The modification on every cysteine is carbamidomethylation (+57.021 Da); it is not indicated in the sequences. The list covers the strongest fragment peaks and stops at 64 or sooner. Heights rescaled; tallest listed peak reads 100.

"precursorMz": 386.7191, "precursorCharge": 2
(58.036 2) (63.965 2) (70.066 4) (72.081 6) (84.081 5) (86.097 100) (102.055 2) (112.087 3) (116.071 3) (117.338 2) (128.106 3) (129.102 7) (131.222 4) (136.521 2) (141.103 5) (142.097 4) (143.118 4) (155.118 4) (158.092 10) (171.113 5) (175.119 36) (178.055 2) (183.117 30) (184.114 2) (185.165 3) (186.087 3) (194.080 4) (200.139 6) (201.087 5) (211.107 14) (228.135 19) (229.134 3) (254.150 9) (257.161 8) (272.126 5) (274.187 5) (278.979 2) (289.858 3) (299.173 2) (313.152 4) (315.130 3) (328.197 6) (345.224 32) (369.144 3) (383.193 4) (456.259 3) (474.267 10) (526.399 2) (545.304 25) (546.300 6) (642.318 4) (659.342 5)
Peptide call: LNAEAVR, probability 99%
PTMs: none
Theoretical neutral mass: 771.4239 Da
Error: -0.3 ppm
Share of listed intensity explained: 72%
From protein: UPF0154 protein SP_1882 (SP_1882, P67293)
Location: 39-45
Species: Streptococcus pneumoniae
Neutral mass: 771.424 Da
Stretches of unproven order: none
Assigned peaks: 72.081 imm(V), 86.097 imm(L/I), 102.055 imm(E), 112.087 imm(R-NH3), 143.118 internal AV-CO, 158.092 y1-NH3, 171.113 internal AV, 175.119 y1, 186.087 internal NA, 200.139 a2, 201.087 internal AE, 211.107 b2-NH3, 228.135 b2, 257.161 y2-NH3, 272.126 internal AEA, 274.187 y2, 299.173 b3, 315.130 internal NAE, 328.197 y3-NH3, 345.224 y3, 456.259 y4-H2O, 474.267 y4, 545.304 y5, 642.318 y6-NH3, 659.342 y6

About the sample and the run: The specimen is from Streptococcus pneumoniae TIGR4. Protease: trypsin. The mass spectrometer was Q Exactive HF.